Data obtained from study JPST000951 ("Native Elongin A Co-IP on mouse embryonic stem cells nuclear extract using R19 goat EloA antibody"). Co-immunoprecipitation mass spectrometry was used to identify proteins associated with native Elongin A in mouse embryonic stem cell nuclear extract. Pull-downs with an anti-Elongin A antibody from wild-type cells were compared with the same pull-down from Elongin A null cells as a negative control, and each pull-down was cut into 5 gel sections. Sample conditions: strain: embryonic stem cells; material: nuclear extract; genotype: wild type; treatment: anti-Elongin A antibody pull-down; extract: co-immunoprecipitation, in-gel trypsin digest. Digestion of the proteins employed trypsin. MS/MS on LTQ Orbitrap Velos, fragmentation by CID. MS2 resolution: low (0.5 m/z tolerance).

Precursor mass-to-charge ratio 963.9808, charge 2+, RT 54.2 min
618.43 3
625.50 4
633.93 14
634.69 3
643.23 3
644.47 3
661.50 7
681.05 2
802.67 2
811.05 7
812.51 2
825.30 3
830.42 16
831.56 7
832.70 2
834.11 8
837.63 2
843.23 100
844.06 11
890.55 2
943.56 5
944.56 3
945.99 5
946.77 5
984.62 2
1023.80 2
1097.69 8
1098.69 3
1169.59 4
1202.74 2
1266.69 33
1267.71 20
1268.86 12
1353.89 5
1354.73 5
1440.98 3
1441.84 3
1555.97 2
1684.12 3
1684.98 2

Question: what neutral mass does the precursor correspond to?
From (m/z − 1.00728) × 2 we get 1925.947 Da.

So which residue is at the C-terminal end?
Glutamine (Q)

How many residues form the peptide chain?
Peptide length = 17 residues.

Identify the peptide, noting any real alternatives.
IEPFSSPPELPDVM(ox)KPQ
Certainty: high, 99%

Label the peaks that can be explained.
y5 618.43
y7 830.42
y8 943.56
y10 1169.59
y11 1266.69
y11^2+ 633.93
y12 1353.89
y15^2+ 843.23
b6 661.50
b9 984.62
b10 1097.69
b14 1555.97
y7-H2O 812.51
b6-H2O 643.23
b8-H2O 837.63
y15-H2O^2+ or b15-NH3^2+ 834.11
y7 iso1 831.56
y8 iso1 944.56
b10 iso1 1098.69
y11 iso1 1267.71
y12 iso1 1354.73